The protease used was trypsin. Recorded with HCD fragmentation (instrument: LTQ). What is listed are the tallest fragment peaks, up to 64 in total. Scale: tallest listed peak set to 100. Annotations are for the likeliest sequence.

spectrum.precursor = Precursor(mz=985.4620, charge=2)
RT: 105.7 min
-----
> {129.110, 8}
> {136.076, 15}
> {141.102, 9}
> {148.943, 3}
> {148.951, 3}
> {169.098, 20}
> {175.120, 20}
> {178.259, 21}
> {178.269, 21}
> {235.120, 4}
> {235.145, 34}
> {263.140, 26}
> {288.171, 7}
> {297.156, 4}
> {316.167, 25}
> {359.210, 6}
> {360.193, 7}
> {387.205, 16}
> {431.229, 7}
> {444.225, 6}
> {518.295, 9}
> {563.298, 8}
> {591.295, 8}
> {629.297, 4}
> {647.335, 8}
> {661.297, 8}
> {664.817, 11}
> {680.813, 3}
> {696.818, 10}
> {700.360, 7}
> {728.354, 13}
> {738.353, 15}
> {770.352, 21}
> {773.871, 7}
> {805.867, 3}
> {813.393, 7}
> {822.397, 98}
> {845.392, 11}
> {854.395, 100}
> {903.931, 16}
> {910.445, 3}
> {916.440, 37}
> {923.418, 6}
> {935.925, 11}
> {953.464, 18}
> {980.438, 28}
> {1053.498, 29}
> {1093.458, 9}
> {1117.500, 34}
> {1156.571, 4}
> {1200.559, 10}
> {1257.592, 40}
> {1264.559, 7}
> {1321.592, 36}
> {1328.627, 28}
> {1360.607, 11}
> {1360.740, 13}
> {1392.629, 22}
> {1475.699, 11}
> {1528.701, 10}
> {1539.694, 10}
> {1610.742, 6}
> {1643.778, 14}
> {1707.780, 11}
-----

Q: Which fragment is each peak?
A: 175.120: y1+ +R, 518.295: y4+ +TIE, 647.335: y5+ +E, 923.418: y7+ +M[+15.9949]E, 980.438: y8+ +G, 1117.500: y9+ +H, 1264.559: y10+ +F, 1321.592: y11+ +G, 661.297: y11++, 1392.629: y12+ +A, 696.818: y12++, 1539.694: y13+ +F, 770.352: y13++, 1610.742: y14+ +A, 805.867: y14++, 1707.780: y15+ +P, 854.395: y15++, 935.925: y16++ +Y, 263.140: b2+ +VY, 360.193: b3+ +P, 431.229: b4+ +A, 916.440: y8-CH4SO+, 1053.498: y9-CH4SO+, 1257.592: y11-CH4SO+, 629.297: y11-CH4SO++, 1328.627: y12-CH4SO+, 664.817: y12-CH4SO++, 1475.699: y13-CH4SO+, 738.353: y13-CH4SO++, 773.871: y14-CH4SO++, 1643.778: y15-CH4SO+, 822.397: y15-CH4SO++, 845.392: y15-H2O++, 903.931: y16-CH4SO++, 235.145: a2+, 953.464: precursor-CH4SO++, 141.102: int. PA-CO, 169.098: int. PA, 316.167: int. PAF, 387.205: int. PAFA, 444.225: int. PAFAG, 591.295: int. PAFAGF, 136.076: imm. Y

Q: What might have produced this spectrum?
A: VYPAFAGFHGM[+15.9949]EETIER
P(correct): 99%
Competing matches: none

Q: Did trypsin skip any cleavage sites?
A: No missed cleavages.

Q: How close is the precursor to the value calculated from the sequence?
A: Referenced to the computed m/z of 985.4593, the error is +2.8 ppm.

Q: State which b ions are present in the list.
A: b2, b3 and b4.